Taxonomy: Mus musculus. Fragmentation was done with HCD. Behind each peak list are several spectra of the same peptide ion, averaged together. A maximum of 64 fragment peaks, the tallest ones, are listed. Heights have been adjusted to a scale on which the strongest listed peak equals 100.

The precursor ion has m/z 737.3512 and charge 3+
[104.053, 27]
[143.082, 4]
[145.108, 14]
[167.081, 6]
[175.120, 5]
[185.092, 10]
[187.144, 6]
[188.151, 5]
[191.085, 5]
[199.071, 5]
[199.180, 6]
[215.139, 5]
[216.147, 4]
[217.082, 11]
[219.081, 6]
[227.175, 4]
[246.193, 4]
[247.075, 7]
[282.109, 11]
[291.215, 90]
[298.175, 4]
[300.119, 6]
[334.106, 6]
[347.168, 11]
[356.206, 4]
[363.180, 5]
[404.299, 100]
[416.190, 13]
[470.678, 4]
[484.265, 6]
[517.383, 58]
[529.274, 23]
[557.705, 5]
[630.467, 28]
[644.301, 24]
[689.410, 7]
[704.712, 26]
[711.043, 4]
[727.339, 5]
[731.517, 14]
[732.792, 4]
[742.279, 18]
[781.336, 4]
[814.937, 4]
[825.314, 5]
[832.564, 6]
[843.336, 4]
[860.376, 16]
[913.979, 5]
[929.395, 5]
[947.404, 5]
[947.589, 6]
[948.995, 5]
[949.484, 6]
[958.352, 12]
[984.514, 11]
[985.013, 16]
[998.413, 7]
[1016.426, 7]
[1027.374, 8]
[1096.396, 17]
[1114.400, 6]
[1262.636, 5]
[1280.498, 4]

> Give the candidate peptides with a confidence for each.
- (itraq4)-SDS(ph)LDTDSSMDTTLILK(itraq4) - firm

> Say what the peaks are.
y(2) 404.299; y(1) 291.215; y(3) 517.383; y(4) 630.467; Imm-M 104.053; b(5)-H3PO4 644.301; b(4)-H3PO4 529.274; b(5) 742.279; b(7)-H3PO4 860.376; tag ion 145.108; y(5) 731.517; b(3)-H3PO4 416.190; b(7) 958.352; b(2) 347.168; DT internal 217.082; b(8)-H2O 1027.374; MD internal 247.075; y(6) 832.564; SM internal 219.081; SMD internal 334.106; b(9)-H2O 1114.400; y(7) 947.589; LI-CO internal 199.180; TL-CO internal 187.144; DT-H2O internal 199.071; TL internal 215.139; b(8)-H3PO4 947.404; SM-CO internal 191.085; b(6)-H2O 825.314; b(11)-H3PO4 1280.498; LI internal 227.175

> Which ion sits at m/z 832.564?
At m/z 832.564: y(6), corresponding to the last 6 residues (TTLILK), charge 1+.

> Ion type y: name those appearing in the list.
y1, y2, y3, y4, y5, y6 and y7.